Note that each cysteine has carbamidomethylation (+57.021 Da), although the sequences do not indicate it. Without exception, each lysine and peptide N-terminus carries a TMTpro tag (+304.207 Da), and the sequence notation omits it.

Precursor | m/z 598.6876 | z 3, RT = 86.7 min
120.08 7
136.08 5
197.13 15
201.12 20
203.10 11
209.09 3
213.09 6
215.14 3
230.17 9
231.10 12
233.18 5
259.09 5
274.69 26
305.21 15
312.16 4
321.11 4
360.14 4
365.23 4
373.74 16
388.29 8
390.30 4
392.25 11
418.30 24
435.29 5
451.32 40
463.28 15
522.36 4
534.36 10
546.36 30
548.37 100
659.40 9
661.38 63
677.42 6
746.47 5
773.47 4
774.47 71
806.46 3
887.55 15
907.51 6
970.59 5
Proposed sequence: IQN[+0.9840]ILTEEPK, confident
PTMs: deamidation on N3
Precursor error: -1.2 ppm
Explained intensity: 78%
Bond coverage: 9 of 9
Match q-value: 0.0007
Taxon: Homo sapiens
Precursor neutral mass: 1793.041 Da
Peaks accounted for:
mz,ion
548.37,y2
774.47,b4
661.38,b3
451.32,y1
546.36,b2
274.69,y2++
418.30,b1
887.55,b5
197.13,int LT-H2O
305.21,intact tag
231.10,int TE
203.10,int TE-CO
659.40,y3-H2O
213.09,int TE-H2O
677.42,y3
907.51,y5
259.09,int EE
970.59,b6-H2O
746.47,a4
390.30,a1
360.14,int TEE
215.14,int LT
806.46,y4

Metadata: Taxon: Homo sapiens. Digested with trypsin. Spectra were recorded on Orbitrap Exploris 480 using HCD fragmentation.